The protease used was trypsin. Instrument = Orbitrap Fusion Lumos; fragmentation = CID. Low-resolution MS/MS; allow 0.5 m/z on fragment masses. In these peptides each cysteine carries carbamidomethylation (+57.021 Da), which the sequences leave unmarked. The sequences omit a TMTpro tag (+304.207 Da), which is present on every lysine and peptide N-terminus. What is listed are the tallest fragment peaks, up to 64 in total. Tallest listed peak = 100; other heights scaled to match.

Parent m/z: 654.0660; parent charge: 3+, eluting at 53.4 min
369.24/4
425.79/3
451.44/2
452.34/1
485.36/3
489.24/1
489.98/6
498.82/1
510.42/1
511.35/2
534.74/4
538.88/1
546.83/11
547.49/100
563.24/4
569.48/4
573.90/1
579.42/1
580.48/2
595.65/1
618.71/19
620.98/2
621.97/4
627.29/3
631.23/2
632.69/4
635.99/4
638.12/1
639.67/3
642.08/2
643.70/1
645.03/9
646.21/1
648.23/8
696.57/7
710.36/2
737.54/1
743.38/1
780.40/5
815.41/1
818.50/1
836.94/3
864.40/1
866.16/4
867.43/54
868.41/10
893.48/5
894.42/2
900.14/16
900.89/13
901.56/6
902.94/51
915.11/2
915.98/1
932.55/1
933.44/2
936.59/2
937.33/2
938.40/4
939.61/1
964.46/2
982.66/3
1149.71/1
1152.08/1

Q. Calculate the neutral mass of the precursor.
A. Neutral mass: 1959.176 Da; formula: (m/z − 1.00728) × 3.

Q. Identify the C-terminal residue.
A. R, that is, arginine.

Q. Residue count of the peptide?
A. It has 12 residues.

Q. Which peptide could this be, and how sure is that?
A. KLQDPSNPAIIR
Match confidence: 0.99
Alternatives: none in contention

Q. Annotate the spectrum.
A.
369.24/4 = b(1)²⁺
425.79/3 = unknown
451.44/2 = unknown
452.34/1 = unknown
485.36/3 = unknown
489.24/1 = unknown
489.98/6 = b(3)²⁺
498.82/1 = unknown
510.42/1 = unknown
511.35/2 = unknown
534.74/4 = unknown
538.88/1 = unknown
546.83/11 = y(10)-H2O²⁺
547.49/100 = b(4)²⁺
563.24/4 = unknown
569.48/4 = y(5)
573.90/1 = unknown
579.42/1 = unknown
580.48/2 = unknown
595.65/1 = unknown
618.71/19 = unknown
620.98/2 = unknown
621.97/4 = unknown
627.29/3 = unknown
631.23/2 = unknown
632.69/4 = unknown
635.99/4 = unknown
638.12/1 = unknown
639.67/3 = b(6)²⁺
642.08/2 = unknown
643.70/1 = unknown
645.03/9 = unknown
646.21/1 = unknown
648.23/8 = prec-H2O³⁺
696.57/7 = b(7)²⁺
710.36/2 = unknown
737.54/1 = unknown
743.38/1 = unknown
780.40/5 = b(9)²⁺
815.41/1 = unknown
818.50/1 = unknown
836.94/3 = b(10)²⁺
864.40/1 = unknown
866.16/4 = unknown
867.43/54 = y(8)
868.41/10 = y(8) isotope
893.48/5 = b(11)²⁺
894.42/2 = unknown
900.14/16 = unknown
900.89/13 = unknown
901.56/6 = unknown
902.94/51 = unknown
915.11/2 = unknown
915.98/1 = unknown
932.55/1 = unknown
933.44/2 = unknown
936.59/2 = unknown
937.33/2 = unknown
938.40/4 = unknown
939.61/1 = unknown
964.46/2 = unknown
982.66/3 = y(9)
1149.71/1 = unknown
1152.08/1 = unknown

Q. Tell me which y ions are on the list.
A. y5, y8 and y9.